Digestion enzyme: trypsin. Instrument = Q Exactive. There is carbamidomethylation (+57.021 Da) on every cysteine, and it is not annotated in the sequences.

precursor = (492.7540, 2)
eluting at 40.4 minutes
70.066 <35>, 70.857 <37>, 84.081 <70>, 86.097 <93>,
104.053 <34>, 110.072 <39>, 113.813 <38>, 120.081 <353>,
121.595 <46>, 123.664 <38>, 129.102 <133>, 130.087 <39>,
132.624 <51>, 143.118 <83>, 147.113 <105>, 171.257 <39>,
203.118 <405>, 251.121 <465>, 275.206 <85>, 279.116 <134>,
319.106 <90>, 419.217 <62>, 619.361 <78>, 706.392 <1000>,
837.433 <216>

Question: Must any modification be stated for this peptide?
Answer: No reportable modification.

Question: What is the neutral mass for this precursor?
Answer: 983.493 Da, where the mass equals 2 times (m/z − 1.00728).

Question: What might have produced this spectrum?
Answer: FMSACLKK
Assignment confidence: secure
Other possibilities: n/a

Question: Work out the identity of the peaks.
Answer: 84.08 immonium K-17; 86.10 immonium L/I; 104.05 immonium M; 120.08 immonium F; 129.10 y1-18; 130.09 y1-17; 147.11 y1; 251.12 a2; 275.21 y2; 279.12 b2; 319.11 internal SAC; 419.22 y7^2+; 619.36 y5; 706.39 y6; 837.43 y7

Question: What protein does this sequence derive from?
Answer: Phosphate starvation-inducible protein PsiF (psiF, A0A0F6AXK2, Salmonella typhimurium), residues 97 to 104; it is shared, with other genes numbering 1.

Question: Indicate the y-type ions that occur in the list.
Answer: y1, y2, y5, y6 and y7.

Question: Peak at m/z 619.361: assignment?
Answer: The signal at m/z 619.361 is annotated y5: the last 5 residues (ACLKK), charge 1+.

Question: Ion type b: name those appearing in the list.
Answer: b2.